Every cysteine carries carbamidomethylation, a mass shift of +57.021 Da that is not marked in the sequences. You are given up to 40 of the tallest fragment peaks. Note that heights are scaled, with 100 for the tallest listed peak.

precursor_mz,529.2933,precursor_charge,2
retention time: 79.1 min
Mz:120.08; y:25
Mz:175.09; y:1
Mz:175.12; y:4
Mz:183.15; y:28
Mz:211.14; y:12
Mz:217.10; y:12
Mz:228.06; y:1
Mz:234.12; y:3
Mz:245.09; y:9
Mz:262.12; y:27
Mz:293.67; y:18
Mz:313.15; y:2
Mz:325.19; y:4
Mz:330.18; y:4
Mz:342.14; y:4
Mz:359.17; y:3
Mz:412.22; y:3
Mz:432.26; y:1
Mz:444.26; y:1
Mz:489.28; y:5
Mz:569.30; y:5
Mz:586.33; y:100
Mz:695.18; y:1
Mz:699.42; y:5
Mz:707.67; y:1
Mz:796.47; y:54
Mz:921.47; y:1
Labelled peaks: {"y1": 175.12, "y4": 432.26, "y5": 489.28, "y6": 586.33, "y6(2+)": 293.67, "y7": 699.42, "y8": 796.47, "b2": 262.12, "b3": 359.17, "b5": 569.30, "b2-NH3": 245.09, "b3-NH3": 342.14, "a2": 234.12, "int PL-CO": 183.15, "int PL": 211.14, "int PGSA": 313.15, "int NPL": 325.19, "int PGSAV": 412.22, "imm(F)": 120.08}
Interpretation: FNPLPGSAVR 99%
PTMs: none
Monoisotopic mass: 1056.5716 Da
Matched intensity: 93%
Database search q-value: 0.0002
Protein match: Peptidase M23B (NAMH_1549, B9L6F0)
Location: 293-302
Observed mass: 1056.572 Da
Residues whose order the peaks leave open: F1-N2, S7-V9

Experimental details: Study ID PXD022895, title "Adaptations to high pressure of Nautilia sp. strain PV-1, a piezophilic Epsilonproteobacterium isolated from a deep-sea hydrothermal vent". Sampled organism(s): Nautilia sp. PV-1. The sample: strain: PV-1; material: cells; genome: NZ_CP026530. The enzyme used for digestion was trypsin. Which instrument? Q Exactive HF.